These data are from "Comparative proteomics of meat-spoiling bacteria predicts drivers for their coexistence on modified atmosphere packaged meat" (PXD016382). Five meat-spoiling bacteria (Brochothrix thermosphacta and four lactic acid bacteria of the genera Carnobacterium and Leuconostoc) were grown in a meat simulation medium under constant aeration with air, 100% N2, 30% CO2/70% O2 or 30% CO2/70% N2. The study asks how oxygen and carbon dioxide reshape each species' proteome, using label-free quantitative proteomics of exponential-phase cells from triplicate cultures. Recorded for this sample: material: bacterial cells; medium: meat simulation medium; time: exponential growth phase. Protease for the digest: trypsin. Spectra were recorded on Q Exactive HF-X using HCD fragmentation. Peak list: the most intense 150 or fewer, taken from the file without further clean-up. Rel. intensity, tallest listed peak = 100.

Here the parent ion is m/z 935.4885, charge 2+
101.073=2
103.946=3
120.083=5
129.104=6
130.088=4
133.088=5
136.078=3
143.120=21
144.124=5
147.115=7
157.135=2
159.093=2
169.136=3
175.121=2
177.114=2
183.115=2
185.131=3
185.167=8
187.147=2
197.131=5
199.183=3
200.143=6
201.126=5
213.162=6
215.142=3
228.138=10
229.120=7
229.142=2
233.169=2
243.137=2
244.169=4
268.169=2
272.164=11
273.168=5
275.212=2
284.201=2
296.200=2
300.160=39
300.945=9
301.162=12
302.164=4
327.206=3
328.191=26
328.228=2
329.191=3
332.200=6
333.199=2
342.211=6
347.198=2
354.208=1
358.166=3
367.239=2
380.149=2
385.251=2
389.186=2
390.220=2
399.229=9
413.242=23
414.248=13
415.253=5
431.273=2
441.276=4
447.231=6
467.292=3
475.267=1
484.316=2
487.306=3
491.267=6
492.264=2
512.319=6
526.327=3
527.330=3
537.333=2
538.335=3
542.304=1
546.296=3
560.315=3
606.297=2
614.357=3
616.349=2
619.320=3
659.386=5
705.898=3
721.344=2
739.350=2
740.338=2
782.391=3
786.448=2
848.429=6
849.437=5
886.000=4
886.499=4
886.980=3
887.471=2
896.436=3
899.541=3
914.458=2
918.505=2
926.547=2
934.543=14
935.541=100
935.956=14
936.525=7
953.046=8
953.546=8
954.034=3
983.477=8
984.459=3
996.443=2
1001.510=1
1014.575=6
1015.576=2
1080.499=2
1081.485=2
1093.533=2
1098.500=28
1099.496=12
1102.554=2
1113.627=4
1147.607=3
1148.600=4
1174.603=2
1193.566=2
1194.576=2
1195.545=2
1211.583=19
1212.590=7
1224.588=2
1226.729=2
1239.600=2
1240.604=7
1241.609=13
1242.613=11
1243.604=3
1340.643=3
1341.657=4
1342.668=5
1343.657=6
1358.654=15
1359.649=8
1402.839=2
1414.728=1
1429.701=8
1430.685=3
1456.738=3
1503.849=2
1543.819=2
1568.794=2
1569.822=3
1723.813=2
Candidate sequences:
1. VLDLAFLN[Deamidated]SNYQTGWK - 0.90
2. VLDLAFLNSN[Deamidated]YQTGWK - 0.05
These differ only in where the modification sits.
Modified residues: deamidation on N8
Theoretical neutral mass: 1868.9309 Da
Precursor mass error: +16.9 ppm
Explained intensity: 41%
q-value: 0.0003
Taxon: Carnobacterium divergens
Neutral mass: 1868.962 Da
Matched peaks, assuming the first: 300.160 int. DLA, 1098.500 y9, 328.191 b3, 413.242 int. LDLA, 1211.583 y10, 1358.654 y11, 414.248 int. LDLA iso1, 301.162 int. DLA iso1, 1099.496 y9 iso1, 983.477 y8, 1429.701 y12, 185.167 a2, 1359.649 y11 iso1, 147.115 y1, 1212.590 y10 iso1, 491.267 y4, 213.162 b2, 447.231 int. DLAF, 129.104 y1-H2O, 512.319 b5, 332.200 int. LAF, 1342.668 y11-H2O iso2, 415.253 int. LDLA iso2, 120.083 Imm-F, 659.386 b6, 130.088 y1-NH3, 1341.657 y11-H2O iso1, 302.164 int. DLA iso2, 441.276 b4, 136.078 Imm-Y, 329.191 b3 iso1, 619.320 y5, 896.436 y7, 782.391 y6, 1340.643 y11-H2O, 484.316 a5, 333.199 y2, 1193.566 y10-H2O, 390.220 y3, 101.073 Imm-Q, 1080.499 y9-H2O, 606.297 y10++, 1194.576 y10-H2O iso1, 159.093 Imm-W